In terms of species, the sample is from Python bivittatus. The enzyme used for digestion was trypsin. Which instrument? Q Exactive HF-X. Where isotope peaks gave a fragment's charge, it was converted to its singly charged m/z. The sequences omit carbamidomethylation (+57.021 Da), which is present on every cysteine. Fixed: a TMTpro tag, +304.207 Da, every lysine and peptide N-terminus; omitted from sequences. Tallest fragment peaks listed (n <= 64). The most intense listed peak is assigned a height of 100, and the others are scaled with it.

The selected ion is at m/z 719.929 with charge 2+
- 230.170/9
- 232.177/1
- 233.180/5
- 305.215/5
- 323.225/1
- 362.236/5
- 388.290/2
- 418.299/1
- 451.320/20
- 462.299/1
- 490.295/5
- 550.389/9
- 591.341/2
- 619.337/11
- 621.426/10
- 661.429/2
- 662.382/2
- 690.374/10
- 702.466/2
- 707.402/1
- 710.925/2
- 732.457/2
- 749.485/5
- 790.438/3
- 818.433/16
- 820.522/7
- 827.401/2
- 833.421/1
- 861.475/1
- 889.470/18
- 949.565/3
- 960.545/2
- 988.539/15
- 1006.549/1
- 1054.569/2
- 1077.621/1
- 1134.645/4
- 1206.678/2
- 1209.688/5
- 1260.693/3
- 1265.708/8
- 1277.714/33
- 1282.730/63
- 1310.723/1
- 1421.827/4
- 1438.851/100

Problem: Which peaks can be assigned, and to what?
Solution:
- y1 +K, 451.320
- y2 +V, 550.389
- y3 +A, 621.426
- y4 +Q, 749.485
- y5 +A, 820.522
- y6 +E, 949.565
- y7 +Q, 1077.621
- b1 +G, 362.236
- b2 +Q, 490.295
- b3 +E, 619.337
- b4 +A, 690.374
- b5 +Q, 818.433
- b6 +A, 889.470
- b7 +V, 988.539
- y4-NH3, 732.457
- a2, 462.299
- a3, 591.341
- a4, 662.382
- a5, 790.438
- a6, 861.475
- a7, 960.545
- p-H2O(2+), 710.925
- p, 1438.851
- whole tag, 305.215

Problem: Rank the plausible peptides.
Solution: GQEAQAVK
Confidence: firm

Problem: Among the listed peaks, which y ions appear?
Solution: y1, y2, y3, y4, y5, y6 and y7.

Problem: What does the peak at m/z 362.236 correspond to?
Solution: The peak at m/z 362.236 belongs to b1, i.e. the first residue (G), charge 1+.

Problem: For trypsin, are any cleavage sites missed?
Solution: Zero missed sites.